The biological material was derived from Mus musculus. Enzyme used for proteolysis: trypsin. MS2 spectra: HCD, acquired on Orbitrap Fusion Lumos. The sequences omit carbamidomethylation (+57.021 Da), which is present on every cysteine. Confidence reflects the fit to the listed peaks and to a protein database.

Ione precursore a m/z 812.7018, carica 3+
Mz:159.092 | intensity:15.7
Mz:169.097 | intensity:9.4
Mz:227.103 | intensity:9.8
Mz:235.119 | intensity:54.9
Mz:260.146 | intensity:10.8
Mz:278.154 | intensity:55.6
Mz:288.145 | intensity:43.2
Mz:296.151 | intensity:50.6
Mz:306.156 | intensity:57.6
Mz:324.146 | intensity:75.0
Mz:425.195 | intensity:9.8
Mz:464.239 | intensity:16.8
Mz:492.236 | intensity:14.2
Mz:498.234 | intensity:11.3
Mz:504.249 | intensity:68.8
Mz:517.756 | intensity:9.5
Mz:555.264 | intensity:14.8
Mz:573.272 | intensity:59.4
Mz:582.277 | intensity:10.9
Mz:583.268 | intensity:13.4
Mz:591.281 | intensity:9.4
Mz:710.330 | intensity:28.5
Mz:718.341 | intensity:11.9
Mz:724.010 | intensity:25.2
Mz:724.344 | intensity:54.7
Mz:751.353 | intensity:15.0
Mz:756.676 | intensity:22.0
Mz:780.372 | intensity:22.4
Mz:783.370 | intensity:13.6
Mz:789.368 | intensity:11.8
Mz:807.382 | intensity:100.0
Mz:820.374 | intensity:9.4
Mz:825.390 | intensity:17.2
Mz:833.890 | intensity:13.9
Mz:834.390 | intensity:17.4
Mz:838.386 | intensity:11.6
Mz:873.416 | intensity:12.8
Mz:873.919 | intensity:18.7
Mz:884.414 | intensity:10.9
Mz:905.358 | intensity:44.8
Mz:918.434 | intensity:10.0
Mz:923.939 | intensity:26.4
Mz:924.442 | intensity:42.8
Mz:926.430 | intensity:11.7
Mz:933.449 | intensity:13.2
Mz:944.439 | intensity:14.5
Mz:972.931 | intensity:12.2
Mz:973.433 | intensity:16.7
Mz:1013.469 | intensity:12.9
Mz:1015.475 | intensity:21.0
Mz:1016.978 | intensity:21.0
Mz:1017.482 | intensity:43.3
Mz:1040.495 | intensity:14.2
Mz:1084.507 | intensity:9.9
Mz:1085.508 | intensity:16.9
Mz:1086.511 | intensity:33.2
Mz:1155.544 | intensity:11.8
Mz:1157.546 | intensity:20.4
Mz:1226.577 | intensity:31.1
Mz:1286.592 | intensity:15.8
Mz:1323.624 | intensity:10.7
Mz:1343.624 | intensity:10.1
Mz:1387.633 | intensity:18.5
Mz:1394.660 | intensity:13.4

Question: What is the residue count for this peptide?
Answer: It has 22 residues.

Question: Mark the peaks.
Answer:
| m/z | ion |
|---|---|
| 278.15 | y2 |
| 504.25 | y4 |
| 905.36 | y7 |
| 972.93 | y18^2 |
| 169.10 | b2 |
| 306.16 | b3 |
| 492.24 | b4 |
| 751.35 | b7 |
| 838.39 | b8 |
| 591.28 | b11^2 |
| 1323.62 | b13 |
| 1394.66 | b14 |
| 260.15 | y2-18 |
| 573.27 | y5-98 |
| 710.33 | y6-98 |
| 807.38 | y7-98 |
| 944.44 | y8-98 |
| 1015.48 | y9-98 |
| 1086.51 | y10-98 |
| 1157.55 | y11-98 |
| 1286.59 | y12-98 |
| 1387.63 | y13-98 |
| 873.42 | y17-98^2 |
| 923.94 | y18-98^2 |
| 1016.98 | y19-98^2 |
| 1085.51 | y20-98^2 |
| 288.15 | b3-18 |
| 820.37 | b8-18 |
| 517.76 | b10-18^2 |
| 582.28 | b11-18^2 |
| 464.24 | a4 |
| 227.10 | int. PE |
| 235.12 | int. PH |
| 296.15 | int. HW-28 |
| 324.15 | int. HW |
| 425.20 | int. HWT |
| 159.09 | immonium W |
| 873.92 | y17-98^2 13C |
| 924.44 | y18-98^2 13C |
| 973.43 | y18^2 13C |
| 1017.48 | y19-98^2 13C |

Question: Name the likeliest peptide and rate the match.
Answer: APHWTSASLTEAAAHPHS[Phospho]PEMK
Confidence: confident, 99%
Lower-ranked matches: none in contention

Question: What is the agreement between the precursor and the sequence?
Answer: Theory gives m/z 812.6983; the error is then +4.4 ppm.

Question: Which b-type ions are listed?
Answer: b2, b3, b4, b7, b8, b11, b13 and b14.

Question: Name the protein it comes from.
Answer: Microtubule-associated protein 2 (Map2, P20357), residues 11 to 32.